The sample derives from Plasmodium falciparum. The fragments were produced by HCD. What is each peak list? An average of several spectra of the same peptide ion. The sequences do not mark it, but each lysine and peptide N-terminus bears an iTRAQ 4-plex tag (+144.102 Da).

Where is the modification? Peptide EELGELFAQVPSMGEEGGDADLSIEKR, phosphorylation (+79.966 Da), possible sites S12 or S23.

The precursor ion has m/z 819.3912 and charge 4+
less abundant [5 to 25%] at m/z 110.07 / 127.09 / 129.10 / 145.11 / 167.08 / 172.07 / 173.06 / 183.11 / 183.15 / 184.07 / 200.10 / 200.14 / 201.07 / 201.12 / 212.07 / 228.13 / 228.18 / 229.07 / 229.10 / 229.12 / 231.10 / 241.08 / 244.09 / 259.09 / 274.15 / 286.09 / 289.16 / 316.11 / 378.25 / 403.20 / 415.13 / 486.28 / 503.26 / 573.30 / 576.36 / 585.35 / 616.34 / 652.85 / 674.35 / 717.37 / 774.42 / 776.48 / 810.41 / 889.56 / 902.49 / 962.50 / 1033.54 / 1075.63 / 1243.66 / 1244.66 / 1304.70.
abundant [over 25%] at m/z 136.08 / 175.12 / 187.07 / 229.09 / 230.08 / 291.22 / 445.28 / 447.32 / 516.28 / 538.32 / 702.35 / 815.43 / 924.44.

The signal assigned to y_6 2+ at 445.28, y_8 2+ at 538.32 and y_11 2+ at 652.85 is compatible with S12 and not with S23. The residue carrying it is S12: EELGELFAQVPS(+79.97)MGEEGGDADLSIEKR.

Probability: 0.99
Peaks accounted for: 702.35 b_5, 815.43 b_6, 175.12 y_1, 187.07 internal-GE, 230.08 internal-GGD, 538.32 y_8 2+, 445.28 y_6 2+, 447.32 y_2, 516.28 b_3, 652.85 y_11 2+, 889.56 y_6, 403.20 b_2, 145.11 intact tag, 962.50 b_7, 573.30 b_4, 173.06 internal-GD, 717.37 y_12 2+, 201.12 internal-LS, 200.10 internal-AQ, 259.09 internal-EE, 810.41 y_14 2+, 1033.54 b_8, 776.48 y_5, 200.14 internal-QV-CO, 229.12 internal-DL, 1304.70 y_11, 241.08 internal-EE-H2O, 674.35 a_5, 183.11 internal-LS-H2O, 316.11 internal-GEE, 1075.63 y_8, 274.15 b_1, 228.13 internal-QV, 576.36 y_3, 231.10 internal-EE-CO, 244.09 internal-EGG